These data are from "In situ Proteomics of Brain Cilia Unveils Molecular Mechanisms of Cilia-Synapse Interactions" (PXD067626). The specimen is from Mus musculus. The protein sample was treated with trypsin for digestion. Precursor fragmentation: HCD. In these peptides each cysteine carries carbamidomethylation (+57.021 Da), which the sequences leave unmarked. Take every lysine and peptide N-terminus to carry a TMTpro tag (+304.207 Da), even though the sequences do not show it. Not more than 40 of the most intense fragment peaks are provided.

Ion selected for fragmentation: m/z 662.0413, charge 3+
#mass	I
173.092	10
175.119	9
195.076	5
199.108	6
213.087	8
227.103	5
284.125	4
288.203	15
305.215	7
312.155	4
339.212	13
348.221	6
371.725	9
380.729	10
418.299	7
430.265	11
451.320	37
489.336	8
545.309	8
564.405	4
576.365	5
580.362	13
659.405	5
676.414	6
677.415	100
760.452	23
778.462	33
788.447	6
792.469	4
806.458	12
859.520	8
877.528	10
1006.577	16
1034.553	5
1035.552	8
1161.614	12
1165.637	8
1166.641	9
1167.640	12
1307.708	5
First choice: IASTTVETAEPEK (0.99)
Modified residues: only the fixed ones; Molecular formula: C74[13C]14H148N16[15N]4O30; Monoisotopic mass: 1983.1021 Da; Share of listed intensity explained: 68%; Cleavages seen: 11 of 12; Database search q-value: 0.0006; From protein: Rab GDP dissociation inhibitor alpha (Gdi1, P50396); Protein positions: 352-364; Protein's organism: Mus musculus; Measured neutral mass: 1983.102 Da; Cleavage: one end was not made by the enzyme; Stretches of unproven order: T8-A9
Ions assigned: 451.320 is y1 +K, 580.362 is y2 +E, 339.212 is y3(2+) +P, 806.458 is y4 +E, 418.299 is b1 +I, 489.336 is b2 +A, 576.365 is b3 +S, 677.415 is b4 +T, 778.462 is b5 +T, 877.528 is b6 +V, 1006.577 is b7 +E, 1307.708 is b10 +TAE, 788.447 is y4-H2O, 659.405 is b4-H2O, 760.452 is b5-H2O, 859.520 is b6-H2O, 173.092 is internal TA, 199.108 is internal EP-CO, 227.103 is internal EP, 305.215 is tag ion